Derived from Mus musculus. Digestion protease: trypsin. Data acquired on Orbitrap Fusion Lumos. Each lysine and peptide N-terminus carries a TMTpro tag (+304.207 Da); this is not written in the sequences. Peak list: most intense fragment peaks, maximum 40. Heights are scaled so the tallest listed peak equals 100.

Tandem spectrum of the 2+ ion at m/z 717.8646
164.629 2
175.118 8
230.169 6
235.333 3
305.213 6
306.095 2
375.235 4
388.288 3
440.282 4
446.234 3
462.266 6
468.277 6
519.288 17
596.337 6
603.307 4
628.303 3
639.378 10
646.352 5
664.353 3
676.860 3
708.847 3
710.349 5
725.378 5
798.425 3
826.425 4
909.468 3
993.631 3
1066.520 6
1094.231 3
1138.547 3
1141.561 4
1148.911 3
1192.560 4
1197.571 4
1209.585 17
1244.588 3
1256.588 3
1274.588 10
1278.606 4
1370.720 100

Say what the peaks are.
175.118 = y1 | 375.235 = y3 | 462.266 = y4 | 710.349 = y6 | 468.277 = b1 | 596.337 = b2 | 725.378 = b3 | 826.425 = b4 | 646.352 = y6-CH4SO | 909.468 = b5-CH4SO | 440.282 = a1 | 305.213 = whole tag

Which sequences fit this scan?
* YQETM(ox)SSIR (near certain)

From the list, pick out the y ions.
y1, y3, y4 and y6.